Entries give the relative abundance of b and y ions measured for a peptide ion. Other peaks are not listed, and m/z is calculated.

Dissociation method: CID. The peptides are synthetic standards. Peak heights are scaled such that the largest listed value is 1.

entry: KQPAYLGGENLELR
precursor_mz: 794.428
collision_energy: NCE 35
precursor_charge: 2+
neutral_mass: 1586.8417
masses: [1331.695,887.458,666.351,1000.542,730.381,1163.605,830.437,1300.653,415.722,644.373,701.398,288.203,417.246,257.161,588.314,773.415,1234.643,582.306,758.420,944.484,1459.754,530.330,1413.737]
heights: [1.00,0.45,0.31,0.23,0.12,0.11,0.09,0.07,0.06,0.06,0.06,0.05,0.04,0.03,0.03,0.03,0.03,0.02,0.02,0.02,0.02,0.01,0.01]
assignment: ["y12","y8","y12²⁺","y9","y13²⁺","y10","y7","b12","y7²⁺","y5","b6","y2","y3","b2","b5","y6","y11","y10²⁺","b7","b9","y13","y4","b13"]

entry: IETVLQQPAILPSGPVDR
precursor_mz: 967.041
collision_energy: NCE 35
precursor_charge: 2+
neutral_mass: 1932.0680
masses: [727.373,1121.631,840.457,1206.709,1093.625,812.451,1249.690,1377.749,684.393,795.454,953.541,1490.833,543.289,556.334,845.978,980.541,1024.579,443.250,630.321,745.920,1390.794,486.267,909.504]
heights: [1.00,0.83,0.66,0.44,0.35,0.23,0.22,0.09,0.07,0.06,0.05,0.05,0.03,0.03,0.03,0.03,0.03,0.02,0.02,0.02,0.02,0.01,0.01]
assignment: ["y7","y11","y8","b11","b10","b7","y12","y13","b6","y15²⁺","y9","y14","y5","b5","y16²⁺","b9","y10","b4","y6","y14²⁺","b13","y4","b8"]

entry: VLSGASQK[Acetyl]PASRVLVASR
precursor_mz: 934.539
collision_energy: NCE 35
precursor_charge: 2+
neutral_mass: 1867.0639
masses: [613.372,910.499,1693.960,528.320,545.341,1535.890,644.409,1055.632,828.463,813.446,1606.927,720.918,1323.738,756.436,1436.822,784.947,333.188,428.250,432.257,677.402,718.915,800.510,958.579,1224.670,1225.738,768.449,662.373,612.838,887.542,300.192,643.341,357.213,515.282,534.788,847.483,1440.828,803.967,885.005,1568.887,479.793,981.536,1511.865,1353.796,491.272,455.753]
heights: [1.00,0.86,0.81,0.68,0.61,0.61,0.56,0.56,0.55,0.51,0.50,0.47,0.47,0.46,0.46,0.44,0.43,0.39,0.38,0.38,0.36,0.34,0.33,0.32,0.29,0.25,0.20,0.19,0.18,0.17,0.15,0.14,0.14,0.14,0.14,0.13,0.09,0.09,0.09,0.08,0.08,0.06,0.05,0.04,0.03]
assignment: ["y11²⁺","b9","b17","y10²⁺","y5","b15","y6","y10","y16²⁺","b8","b16","y13²⁺","b13","y14²⁺","b14","y15²⁺","y3","b5","y4","y12²⁺","b14²⁺","y7","y9","b12","y11","b15²⁺","b13²⁺","b12²⁺","y8","b3","b7","b4","b6","b11²⁺","b17²⁺","y13","b16²⁺","y17²⁺","y15","y9²⁺","b10","y14","y12","b10²⁺","b9²⁺"]

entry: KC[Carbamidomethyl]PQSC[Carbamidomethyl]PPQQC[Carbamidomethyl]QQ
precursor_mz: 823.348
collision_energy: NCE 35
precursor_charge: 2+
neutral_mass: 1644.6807
masses: [885.388,761.307,750.313,1083.471,1357.562,1132.451,1211.530,1045.419,289.133,601.276,686.284,788.336,386.186,435.166,514.244,606.268,1517.593,1371.560]
heights: [1.00,0.66,0.22,0.22,0.17,0.07,0.07,0.06,0.05,0.03,0.03,0.03,0.02,0.02,0.02,0.02,0.02,0.01]
assignment: ["y7","b6","b12²⁺","b9","y11","y9","b10","y8","b2","b5","b11²⁺","y6","b3","y3","b4","b10²⁺","y12","b11"]

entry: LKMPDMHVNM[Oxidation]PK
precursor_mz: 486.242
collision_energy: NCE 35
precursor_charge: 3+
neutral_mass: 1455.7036
masses: [608.270,436.710,542.749,476.741,585.307,242.186,672.317,373.227,604.312,371.189,427.207,505.244,494.223,244.166,470.280,533.762,741.371,655.806,147.113]
heights: [1.00,0.70,0.42,0.40,0.30,0.16,0.16,0.12,0.10,0.09,0.06,0.06,0.05,0.03,0.03,0.03,0.03,0.02,0.01]
assignment: ["y10²⁺","y7²⁺","y9²⁺","b8²⁺","b5","b2","y11²⁺","b3","y5","y6²⁺","b7²⁺","y4","y8²⁺","y2","b4","b9²⁺","y6","b11²⁺","y1"]

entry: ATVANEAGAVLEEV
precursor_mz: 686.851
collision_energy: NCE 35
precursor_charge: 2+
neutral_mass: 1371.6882
masses: [659.361,884.447,489.255,588.324,997.531,586.283,787.420,716.383,785.379,714.342,1126.574,343.198,657.320,1030.505,247.129,376.171,457.241,1101.542,1255.616,916.462]
heights: [1.00,0.37,0.25,0.24,0.16,0.14,0.14,0.13,0.13,0.11,0.09,0.08,0.07,0.07,0.05,0.04,0.04,0.04,0.04,0.03]
assignment: ["y6","b10","y4","y5","b11","b6","y8","y7","b9","b8","b12","b4","b7","y10","y2","y3","b5","y11","b13","y9"]

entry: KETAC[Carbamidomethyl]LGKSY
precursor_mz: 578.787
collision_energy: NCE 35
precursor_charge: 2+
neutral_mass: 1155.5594
masses: [888.461,488.250,760.366,269.113,899.429,1028.472,703.344,454.230,567.314,798.381,397.208,727.344,182.081,444.734,430.230,590.260,258.145,359.193,514.740,975.493,450.218]
heights: [1.00,0.90,0.43,0.42,0.40,0.39,0.37,0.24,0.17,0.15,0.13,0.13,0.12,0.12,0.11,0.11,0.08,0.07,0.04,0.02,0.01]
assignment: ["b8","b9²⁺","b7","y2","y8","y9","b6","y4","y5","y7","y3","y6","y1","b8²⁺","b4","b5","b2","b3","y9²⁺","b9","y8²⁺"]